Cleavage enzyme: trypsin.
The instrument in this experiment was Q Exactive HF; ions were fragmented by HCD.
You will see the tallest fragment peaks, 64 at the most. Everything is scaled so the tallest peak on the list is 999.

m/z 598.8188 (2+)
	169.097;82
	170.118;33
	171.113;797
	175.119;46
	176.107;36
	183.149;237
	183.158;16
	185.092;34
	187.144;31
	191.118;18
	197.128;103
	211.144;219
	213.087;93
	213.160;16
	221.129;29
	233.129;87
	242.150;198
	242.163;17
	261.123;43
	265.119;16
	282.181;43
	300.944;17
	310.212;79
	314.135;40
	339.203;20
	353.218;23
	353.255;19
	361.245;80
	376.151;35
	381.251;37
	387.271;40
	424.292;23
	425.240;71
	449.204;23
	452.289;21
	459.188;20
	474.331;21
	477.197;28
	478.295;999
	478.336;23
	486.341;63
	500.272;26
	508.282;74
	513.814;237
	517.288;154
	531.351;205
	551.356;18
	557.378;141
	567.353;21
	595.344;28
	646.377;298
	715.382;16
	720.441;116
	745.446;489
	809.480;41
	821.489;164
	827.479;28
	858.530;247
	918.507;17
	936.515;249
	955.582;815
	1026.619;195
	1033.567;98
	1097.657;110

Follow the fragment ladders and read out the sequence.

The neutral mass is 1195.623 Da for the 2+ precursor at m/z 598.8188.

From the C-terminus, the y series, with water plus one proton (19.018) as its origin:
y1 175.119: +156.101 = R
y3 387.271: +212.152 = tentatively L/I + V, order unknown
y4 486.341: +99.070 = V
y5 557.378: +71.037 = A
y6 720.441: +163.063 = Y
y7 821.489: +101.048 = T
y8 936.515: +115.026 = D
y9 1033.567: +97.052 = P
Subtracting the last y ion from MH+: 163.06 = Y

b ladder as read from the N-terminus, with a proton (1.007) as the base:
b2 261.123: +260.116 = tentatively L/I + M(+15.99), or P + Y, order unknown
b3 376.151: +115.028 = D
b4 477.197: +101.046 = T

What the steps support is YPDTYAV[gap 212.152]R; they leave the rest open.

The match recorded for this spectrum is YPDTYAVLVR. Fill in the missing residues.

The gap of 212.152 is LV, calculated 212.152.
Calculated mass 1195.624 Da; observed 1195.623 Da.

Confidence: 99%
What each peak is:
m/z 175.119: y1
m/z 233.129: a2
m/z 261.123: b2
m/z 376.151: b3
m/z 387.271: y3
m/z 449.204: a4
m/z 459.188: b4-H2O
m/z 477.197: b4
m/z 486.341: y4
m/z 508.282: y9-H2O^2
m/z 517.288: y9^2
m/z 557.378: y5
m/z 720.441: y6
m/z 821.489: y7
m/z 918.507: y8-H2O
m/z 936.515: y8
m/z 1033.567: y9